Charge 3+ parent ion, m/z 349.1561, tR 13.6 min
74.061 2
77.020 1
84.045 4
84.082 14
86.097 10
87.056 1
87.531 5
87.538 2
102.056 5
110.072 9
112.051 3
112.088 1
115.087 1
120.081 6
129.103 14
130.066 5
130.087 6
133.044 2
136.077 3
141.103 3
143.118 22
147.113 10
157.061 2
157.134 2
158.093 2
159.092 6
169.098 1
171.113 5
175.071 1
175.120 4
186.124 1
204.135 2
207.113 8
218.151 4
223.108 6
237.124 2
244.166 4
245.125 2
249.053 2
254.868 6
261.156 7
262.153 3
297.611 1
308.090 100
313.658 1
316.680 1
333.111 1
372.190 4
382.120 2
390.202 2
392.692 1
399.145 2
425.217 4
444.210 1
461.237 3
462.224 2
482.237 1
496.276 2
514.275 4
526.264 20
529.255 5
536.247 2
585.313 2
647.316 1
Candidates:
  C[Carbamidomethyl]THWAEGGK [very high]
Modified residues: carbamidomethylation on C1 | Chemical formula: C44H64N14O14S | Theoretical neutral mass: 1044.4447 Da | Mass error: +1.7 ppm | Intensity explained: 27% | Cleavages seen: 7 of 8 | Source protein: C-1-tetrahydrofolate synthase, cytoplasmic (MTHFD1, P11586) | Organism: Homo sapiens | Precursor neutral mass: 1044.446 Da
Peak labels: y1 147.11; y1++ 74.06; y2 204.14; y3 261.16; y4 390.20; y5 461.24; y6 647.32; y7++ 392.69; b3 399.15; y1-H2O 129.10; y1-NH3 130.09; y2-H2O 186.12; y4-H2O 372.19; y5-NH3 444.21; a1 133.04; imm E-H2O 84.05; imm K-NH3 84.08; imm E 102.06; imm H 110.07; imm W 159.09

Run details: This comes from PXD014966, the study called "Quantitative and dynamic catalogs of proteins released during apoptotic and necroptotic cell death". Species: Homo sapiens. Sample details: time: 7 h; method: label-free. Proteins were digested with trypsin. The data were collected using HCD fragmentation.